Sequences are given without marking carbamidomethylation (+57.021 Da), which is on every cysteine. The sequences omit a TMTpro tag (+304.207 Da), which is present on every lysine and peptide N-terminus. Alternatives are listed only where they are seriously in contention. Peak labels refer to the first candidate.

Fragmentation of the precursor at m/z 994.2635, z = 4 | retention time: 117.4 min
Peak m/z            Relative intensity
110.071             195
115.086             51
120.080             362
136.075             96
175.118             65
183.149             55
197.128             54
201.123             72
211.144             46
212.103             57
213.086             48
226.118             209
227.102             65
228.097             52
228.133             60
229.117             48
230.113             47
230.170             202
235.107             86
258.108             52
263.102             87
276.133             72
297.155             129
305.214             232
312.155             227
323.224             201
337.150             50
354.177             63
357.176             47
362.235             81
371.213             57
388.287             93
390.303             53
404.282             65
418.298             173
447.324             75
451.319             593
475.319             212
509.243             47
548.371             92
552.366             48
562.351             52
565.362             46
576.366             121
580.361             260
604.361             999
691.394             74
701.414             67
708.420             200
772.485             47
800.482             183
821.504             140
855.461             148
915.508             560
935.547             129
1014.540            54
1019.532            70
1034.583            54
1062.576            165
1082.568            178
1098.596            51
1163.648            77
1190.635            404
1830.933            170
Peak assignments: 451.319: y1 +K | 580.361: y2 +E | 708.420: y3 +Q | 821.504: y4 +L | 935.547: y5 +N | 1163.648: y7 +DI | 362.235: b1 +G | 475.319: b2 +L | 604.361: b3 +E | 701.414: b4 +P | 800.482: b5 +V | 915.508: b6 +D | 1062.576: b7 +F | 1190.635: b8 +Q | 562.351: y2-H2O | 691.394: y3-NH3 | 447.324: a2 | 576.366: a3 | 772.485: a5 | 1034.583: a7 | 197.128: internal-PV | 201.123: internal-TV | 226.118: internal-QP | 227.102: internal-EP | 228.133: internal-IN | 229.117: internal-VE | 230.113: internal-QE-CO | 235.107: internal-FS | 258.108: internal-QE | 263.102: internal-DF | 276.133: internal-FQ | 297.155: internal-PQA | 312.155: internal-PVD | 354.177: internal-QPQ | 120.080: immonium F | 305.214: intact tag
Peptide call: GLEPVDFQPQAGFAADGVESGTVFSDINLQEK - 90%
Mods: only the fixed ones
Elemental formula: C165[13C]14H275N39[15N]4O58
Calculated mass: 3973.0242 Da
Error: +0.2 ppm
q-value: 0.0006
Source protein: CXXC motif containing zinc binding protein (Czib, Q8BHG2)
Residues: 104-135
Taxon: Mus musculus
Measured neutral mass: 3973.025 Da
Residues the ladder does not order: P9-S25, D26-I27

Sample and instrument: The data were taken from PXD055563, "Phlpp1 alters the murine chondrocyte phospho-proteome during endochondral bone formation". Species sampled: Mus musculus. The study asks whether the phosphatases Phlpp1 and Phlpp2 regulate endochondral ossification and how their loss changes chondrocyte signaling. Chondrocytes from wild type, Phlpp1-/-, Phlpp2-/- and Phlpp1/2 double knockout mice were profiled by TMTpro-multiplexed total and phospho-proteomics, alongside transcriptomics. Experimental condition: material: chondrocytes; extract: total protein (unenriched); fraction: 10. Proteolytic enzyme: trypsin. Note that the instrument was Orbitrap Fusion Lumos.